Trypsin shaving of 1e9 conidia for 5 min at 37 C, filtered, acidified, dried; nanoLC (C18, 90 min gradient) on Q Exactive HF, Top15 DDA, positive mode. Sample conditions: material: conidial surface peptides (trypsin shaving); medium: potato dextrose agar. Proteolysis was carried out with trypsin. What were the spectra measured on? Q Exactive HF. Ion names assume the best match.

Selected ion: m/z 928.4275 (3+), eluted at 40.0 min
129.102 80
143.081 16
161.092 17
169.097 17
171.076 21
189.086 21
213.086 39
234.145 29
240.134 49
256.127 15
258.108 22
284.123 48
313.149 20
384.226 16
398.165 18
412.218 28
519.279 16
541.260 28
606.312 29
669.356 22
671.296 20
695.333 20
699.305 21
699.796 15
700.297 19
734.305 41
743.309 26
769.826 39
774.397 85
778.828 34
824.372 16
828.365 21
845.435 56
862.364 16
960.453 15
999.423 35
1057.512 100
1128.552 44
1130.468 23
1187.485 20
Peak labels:
mz,ion
1057.512,y11
774.397,y8
845.435,y9
240.134,int. APA
284.123,int. APD
1128.552,y12
734.305,b16-18^2
769.826,b17-18^2
213.086,int. PD
999.423,b10
778.828,b17^2
606.312,y6
234.145,y2
541.260,int. PASGVE
412.218,int. PASGV
743.309,b16^2
1130.468,b11
258.108,b3-18
699.305,b8
171.076,b2-18
189.086,b2
828.365,b18^2
1187.485,b12
313.149,int. PASG
700.297,b15^2+i
169.097,int. AP
161.092,a2
519.279,y5
862.364,b9
143.081,int. AA
699.796,b15^2
256.127,int. PAS
960.453,y10
Best hit: STSSAAGHYHMGPGGSAVAPDAPASGVEKS, 99%
Formula: C116H179N35O43S; Error: -0.4 ppm; Matched intensity: 84%; Backbone bonds with an ion: 17 of 29; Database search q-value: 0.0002; Residues whose order the peaks leave open: S1-T2, S3-H8, P13-G15, P23-A24, G26-E28, K29-S30